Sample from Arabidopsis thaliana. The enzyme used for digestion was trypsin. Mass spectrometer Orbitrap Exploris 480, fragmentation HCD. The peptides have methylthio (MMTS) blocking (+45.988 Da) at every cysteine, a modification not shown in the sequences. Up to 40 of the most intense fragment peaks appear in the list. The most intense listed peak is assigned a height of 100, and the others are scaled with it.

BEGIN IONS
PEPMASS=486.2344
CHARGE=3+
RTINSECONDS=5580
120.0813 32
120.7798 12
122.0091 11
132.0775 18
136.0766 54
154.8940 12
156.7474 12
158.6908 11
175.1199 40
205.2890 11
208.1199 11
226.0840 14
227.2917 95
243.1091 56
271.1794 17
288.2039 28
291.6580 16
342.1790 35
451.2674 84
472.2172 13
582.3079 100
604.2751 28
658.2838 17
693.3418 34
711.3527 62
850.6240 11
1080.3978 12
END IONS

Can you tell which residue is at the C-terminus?
Arginine, i.e. R.

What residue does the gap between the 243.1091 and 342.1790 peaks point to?
The observed gap, 99.0699, agrees with the residue mass of valine (V), 99.0684.

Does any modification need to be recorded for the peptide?
Nope.

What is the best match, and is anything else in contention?
NQVFDAAEMYLR - high

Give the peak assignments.
| m/z | ion |
|---|---|
| 120.0813 | imm. F |
| 136.0766 | imm. Y |
| 175.1199 | y1 |
| 226.0840 | b2-NH3 |
| 243.1091 | b2 |
| 271.1794 | y2-NH3 |
| 288.2039 | y2 |
| 291.6580 | y4²⁺ |
| 342.1790 | b3 |
| 451.2674 | y3 |
| 472.2172 | b4-NH3 |
| 582.3079 | y4 |
| 604.2751 | b5 |
| 658.2838 | b6-NH3 |
| 693.3418 | y5-H2O |
| 711.3527 | y5 |